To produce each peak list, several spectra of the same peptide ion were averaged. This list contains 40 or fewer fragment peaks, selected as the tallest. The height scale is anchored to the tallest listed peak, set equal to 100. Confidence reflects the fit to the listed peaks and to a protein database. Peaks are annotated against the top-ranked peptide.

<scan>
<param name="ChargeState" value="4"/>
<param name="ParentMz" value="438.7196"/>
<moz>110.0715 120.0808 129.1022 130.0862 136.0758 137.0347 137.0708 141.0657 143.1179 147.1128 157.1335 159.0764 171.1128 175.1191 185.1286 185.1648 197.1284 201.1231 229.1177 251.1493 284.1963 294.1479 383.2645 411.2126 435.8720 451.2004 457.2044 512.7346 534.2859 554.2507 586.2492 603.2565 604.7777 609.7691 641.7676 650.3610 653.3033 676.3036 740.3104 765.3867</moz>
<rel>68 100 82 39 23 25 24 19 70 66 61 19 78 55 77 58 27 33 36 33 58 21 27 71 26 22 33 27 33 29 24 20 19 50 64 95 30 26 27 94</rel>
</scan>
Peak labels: y1 +K (147.1128) | y2 +M[Oxidation] (294.1479) | y5 +DGH (603.2565) | y6 +H (740.3104) | y9^2 +GNL (512.7346) | y10^2 +M[Oxidation] (586.2492) | y12^3 +PT (457.2044) | b2 +VA (171.1128) | b3 +L (284.1963) | b4 +V (383.2645) | y1-18 (129.1022) | y1-17 (130.0862) | y10-64^2 (554.2507) | y12-18^2 (676.3036) | a2 (143.1179) | imm H (110.0715)
Candidate peptides:
1. VALVPTM[Oxidation]GNLHDGHM[Oxidation]K (0.99)
Intensity explained: 39% | Backbone bonds with an ion: 9 of 15 | Source protein: Pantothenate synthetase (panC, P31663) | Protein positions: 24-39 | Protein's organism: Escherichia coli

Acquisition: Material from Escherichia coli was analysed. Peptides were fragmented with HCD.